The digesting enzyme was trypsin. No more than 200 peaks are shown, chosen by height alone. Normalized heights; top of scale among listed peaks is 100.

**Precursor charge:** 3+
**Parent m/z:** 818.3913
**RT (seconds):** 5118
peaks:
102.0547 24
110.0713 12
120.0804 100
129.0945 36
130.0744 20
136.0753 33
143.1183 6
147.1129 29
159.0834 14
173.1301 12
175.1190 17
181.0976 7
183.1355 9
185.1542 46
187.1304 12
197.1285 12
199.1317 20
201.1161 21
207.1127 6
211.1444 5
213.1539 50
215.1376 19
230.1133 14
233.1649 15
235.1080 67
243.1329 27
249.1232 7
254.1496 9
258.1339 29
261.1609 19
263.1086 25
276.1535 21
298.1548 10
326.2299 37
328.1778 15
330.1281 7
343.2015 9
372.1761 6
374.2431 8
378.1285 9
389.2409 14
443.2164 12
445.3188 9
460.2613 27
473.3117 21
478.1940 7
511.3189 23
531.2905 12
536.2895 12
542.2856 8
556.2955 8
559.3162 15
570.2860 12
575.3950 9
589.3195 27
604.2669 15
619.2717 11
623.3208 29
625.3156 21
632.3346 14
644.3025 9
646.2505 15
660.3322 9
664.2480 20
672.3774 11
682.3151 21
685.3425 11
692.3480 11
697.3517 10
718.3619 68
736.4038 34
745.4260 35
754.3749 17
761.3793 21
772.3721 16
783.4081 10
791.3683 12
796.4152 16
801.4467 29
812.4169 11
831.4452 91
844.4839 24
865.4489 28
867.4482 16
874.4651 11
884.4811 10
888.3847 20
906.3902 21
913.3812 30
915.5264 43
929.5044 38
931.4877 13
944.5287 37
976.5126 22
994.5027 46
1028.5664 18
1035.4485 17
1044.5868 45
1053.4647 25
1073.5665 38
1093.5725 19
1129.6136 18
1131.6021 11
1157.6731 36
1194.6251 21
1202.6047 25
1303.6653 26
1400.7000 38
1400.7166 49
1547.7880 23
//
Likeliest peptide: DFDGTGALEFPTEEILEEAIEK
Posterior probability: 99%
Formula: C109H165N23O41
Calculated mass: 2452.1533 Da
Precursor mass error: -0.5 ppm
Explained intensity: 34%
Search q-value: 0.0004
Residues the ladder does not order: D1-D3, G4-A7, L8-E9, E18-A19
Assignments: 102.0547 Imm-E, 120.0804 Imm-F, 147.1129 y1, 230.1133 TGA internal, 235.1080 a2, 276.1535 y2, 330.1281 EEA internal, 372.1761 EEI internal, 378.1285 b3, 389.2409 y3, 443.2164 LEEA internal, 589.3195 y5, 646.2505 b7-H2O, 664.2480 b7, 692.3480 y12-NH3^2, 718.3619 y6, 831.4452 y7, 888.3847 b9-H2O, 906.3902 b9, 944.5287 y8, 1035.4485 b10-H2O, 1053.4647 b10, 1073.5665 y9, 1202.6047 y10, 1303.6653 y11, 1400.7166 y12, 1547.7880 y13
Probably co-isolated: VILFIGDGSLQLTVQEISTM[+15.9949]IR, charge 3, m/z 817.12; its peaks: 175.1190 y1, 473.3117 b4, 536.2895 y4, 623.3208 y5, 736.4038 y6, 865.4489 y7